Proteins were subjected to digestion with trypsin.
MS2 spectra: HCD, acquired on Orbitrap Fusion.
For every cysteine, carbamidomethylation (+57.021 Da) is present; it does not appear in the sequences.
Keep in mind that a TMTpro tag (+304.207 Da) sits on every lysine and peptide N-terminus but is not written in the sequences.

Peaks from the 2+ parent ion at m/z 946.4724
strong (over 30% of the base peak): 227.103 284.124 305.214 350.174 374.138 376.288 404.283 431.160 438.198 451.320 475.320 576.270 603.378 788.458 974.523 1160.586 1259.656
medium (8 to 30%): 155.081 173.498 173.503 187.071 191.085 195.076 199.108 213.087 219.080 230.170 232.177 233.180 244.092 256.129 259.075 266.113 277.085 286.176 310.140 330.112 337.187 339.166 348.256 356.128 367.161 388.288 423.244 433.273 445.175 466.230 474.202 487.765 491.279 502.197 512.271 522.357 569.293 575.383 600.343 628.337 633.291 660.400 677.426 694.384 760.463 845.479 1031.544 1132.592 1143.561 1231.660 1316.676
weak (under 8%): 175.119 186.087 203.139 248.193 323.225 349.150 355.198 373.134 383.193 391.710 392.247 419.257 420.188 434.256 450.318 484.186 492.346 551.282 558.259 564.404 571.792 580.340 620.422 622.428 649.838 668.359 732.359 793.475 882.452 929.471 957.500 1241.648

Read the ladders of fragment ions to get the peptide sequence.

Since the precursor at m/z 946.4724 has charge 2+, its neutral mass is 1890.930 Da.

y ladder, starting at 19.018 for water plus a proton, read from the C-terminus:
y2 203.139: +184.121 = possibly A + L/I (order not shown)
y3 350.174: +147.035 = M(+15.99)
y5 576.270: +226.096 = possibly E + P (order not shown)
y6 633.291: +57.021 = G
y7 732.359: +99.068 = V
Gap between the last y ion and the whole peptide (MH+): 1159.58 = an unread stretch

b ions read from the N-terminal end; the starting point is a proton (1.007):
b1 404.283: +403.276 = V with the terminal +304.21
b2 475.320: +71.037 = A
b3 603.378: +128.058 = Q
b4 660.400: +57.022 = G
b5 788.458: +128.058 = Q
b6 845.479: +57.021 = G
b7 974.523: +129.044 = E
b8 1031.544: +57.021 = G
b9 1160.586: +129.042 = E
b10 1259.656: +99.070 = V
b11 1316.676: +57.020 = G

Putting the steps together: VAQGQGEGEVG[gap 226.096]M[+15.9949][gap 184.121]. This is not a full sequence.

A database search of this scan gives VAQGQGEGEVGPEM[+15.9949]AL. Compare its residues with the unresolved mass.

226.096: PE, 226.095 by calculation
184.121: AL, 184.121 by calculation
Its calculated mass is 1890.932 Da, and the precursor gives 1890.930.

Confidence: 99%
Peak annotations:
m/z 203.139: y2
m/z 244.092: int(GEG)
m/z 266.113: int(GPE-H2O)
m/z 284.124: int(GPE)
m/z 286.176: y3-CH4SO
m/z 305.214: tag ion
m/z 350.174: y3
m/z 356.128: int(PEM[+15.9949]-H2O)
m/z 373.134: int(GEGE)
m/z 374.138: int(PEM[+15.9949])
m/z 376.288: a1
m/z 383.193: int(EVGP)
m/z 404.283: b1
m/z 431.160: int(GPEM[+15.9949])
m/z 445.175: int(PEM[+15.9949]A)
m/z 475.320: b2
m/z 512.271: y5-CH4SO
m/z 558.259: y5-H2O
m/z 569.293: y6-CH4SO
m/z 575.383: a3
m/z 576.270: y5
m/z 603.378: b3
m/z 633.291: y6
m/z 660.400: b4
m/z 668.359: y7-CH4SO
m/z 732.359: y7
m/z 760.463: a5
m/z 788.458: b5
m/z 845.479: b6
m/z 957.500: b7-NH3
m/z 974.523: b7
m/z 1031.544: b8
m/z 1132.592: a9
m/z 1143.561: b9-NH3
m/z 1160.586: b9
m/z 1231.660: a10
m/z 1241.648: b10-H2O
m/z 1259.656: b10
m/z 1316.676: b11